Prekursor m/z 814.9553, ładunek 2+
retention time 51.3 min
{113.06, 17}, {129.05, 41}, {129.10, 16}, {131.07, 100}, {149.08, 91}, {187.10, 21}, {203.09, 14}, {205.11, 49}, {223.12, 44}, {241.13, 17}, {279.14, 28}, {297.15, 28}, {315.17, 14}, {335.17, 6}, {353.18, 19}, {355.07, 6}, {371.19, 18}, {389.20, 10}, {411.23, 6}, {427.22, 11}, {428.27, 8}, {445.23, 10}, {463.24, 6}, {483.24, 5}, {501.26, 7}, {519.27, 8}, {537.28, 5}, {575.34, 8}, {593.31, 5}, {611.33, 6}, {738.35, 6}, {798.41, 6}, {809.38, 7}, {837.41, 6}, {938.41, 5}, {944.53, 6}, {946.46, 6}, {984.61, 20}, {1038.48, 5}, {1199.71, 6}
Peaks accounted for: 984.61 -> y(9); 1199.71 -> y(12) +GSA; 203.09 -> b(2) +AM; 129.10 -> y(1)-H2O
Possible peptides:
* AMLNGSAPISVDVVKK (0.60)
* anything else (0.40)
Neutral mass: 1627.896 Da

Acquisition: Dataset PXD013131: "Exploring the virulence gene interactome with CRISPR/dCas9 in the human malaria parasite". The sample was taken from Plasmodium falciparum 3D7. Sample conditions: strain: 3D7. Cleaved with trypsin. The mass spectrometer used was Q Exactive HF-X, with HCD as the fragmentation method.